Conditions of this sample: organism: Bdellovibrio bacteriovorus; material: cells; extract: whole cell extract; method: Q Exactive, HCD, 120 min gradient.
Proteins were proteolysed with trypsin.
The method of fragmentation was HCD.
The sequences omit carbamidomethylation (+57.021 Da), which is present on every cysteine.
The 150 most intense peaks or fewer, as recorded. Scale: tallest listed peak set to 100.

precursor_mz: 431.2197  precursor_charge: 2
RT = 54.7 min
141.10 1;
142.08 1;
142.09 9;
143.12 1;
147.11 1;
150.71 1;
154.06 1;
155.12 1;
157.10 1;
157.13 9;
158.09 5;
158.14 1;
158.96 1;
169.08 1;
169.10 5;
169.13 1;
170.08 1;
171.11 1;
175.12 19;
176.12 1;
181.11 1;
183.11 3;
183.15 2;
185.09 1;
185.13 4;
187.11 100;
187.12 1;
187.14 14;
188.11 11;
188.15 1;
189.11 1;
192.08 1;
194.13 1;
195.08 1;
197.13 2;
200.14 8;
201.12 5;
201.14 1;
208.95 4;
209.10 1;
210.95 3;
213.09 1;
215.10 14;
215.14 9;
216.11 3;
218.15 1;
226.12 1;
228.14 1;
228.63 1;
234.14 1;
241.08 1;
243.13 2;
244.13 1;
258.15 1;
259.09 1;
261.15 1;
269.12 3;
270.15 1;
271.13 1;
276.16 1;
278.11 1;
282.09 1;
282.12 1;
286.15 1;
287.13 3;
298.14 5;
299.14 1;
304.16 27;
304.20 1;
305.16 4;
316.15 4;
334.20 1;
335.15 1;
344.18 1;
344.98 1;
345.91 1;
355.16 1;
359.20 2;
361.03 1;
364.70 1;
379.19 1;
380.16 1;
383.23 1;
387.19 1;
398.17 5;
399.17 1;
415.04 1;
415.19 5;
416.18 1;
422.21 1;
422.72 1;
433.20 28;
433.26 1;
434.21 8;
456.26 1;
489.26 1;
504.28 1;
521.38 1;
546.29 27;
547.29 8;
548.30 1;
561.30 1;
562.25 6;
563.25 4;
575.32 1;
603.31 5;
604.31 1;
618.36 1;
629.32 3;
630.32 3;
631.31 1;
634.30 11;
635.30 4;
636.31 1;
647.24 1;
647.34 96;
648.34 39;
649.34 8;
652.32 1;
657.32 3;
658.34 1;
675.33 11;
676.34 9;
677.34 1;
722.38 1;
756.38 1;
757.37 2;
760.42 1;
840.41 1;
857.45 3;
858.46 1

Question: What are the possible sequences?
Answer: DVTLEER
Confidence in the match: 0.99
Could also be: none

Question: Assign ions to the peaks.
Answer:
mz,ion
187.11,a2
647.34,y5
648.34,y5 13C
433.20,y3
546.29,y4
304.16,y2
175.12,y1
187.14,int TL-CO
215.10,b2
188.11,a2 13C
215.14,int TL
649.34,y5 13C2
547.29,y4 13C
434.21,y3 13C
158.09,y1-NH3
415.19,y3-H2O
201.12,int VT
298.14,b3-H2O
305.16,y2 13C
316.15,b3
287.13,y2-NH3
629.32,y5-H2O
216.11,b2 13C
183.11,int VT-H2O
197.13,int TL-H2O
243.13,int LE
344.18,int TLE
416.18,y3-NH3
422.21,parent-H2O^2+
188.15,int TL-CO 13C
422.72,parent-H2O^2+ 13C
299.14,b3-H2O 13C
364.70,y6-H2O^2+
259.09,int EE
548.30,y4 13C2
189.11,a2 13C2
286.15,y2-H2O
241.08,int EE-H2O
176.12,y1 13C

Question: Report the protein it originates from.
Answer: histidine kinase (AZI86_15500, A0A150WHQ6, Bdellovibrio bacteriovorus), residues 110 to 116; it is shared, with other genes numbering 3.

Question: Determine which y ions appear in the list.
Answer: y1, y2, y3, y4 and y5.

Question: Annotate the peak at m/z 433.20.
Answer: Ion y3 is the peak at m/z 433.20: the last 3 residues (EER), charge 1+.

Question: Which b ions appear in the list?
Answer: b2 and b3.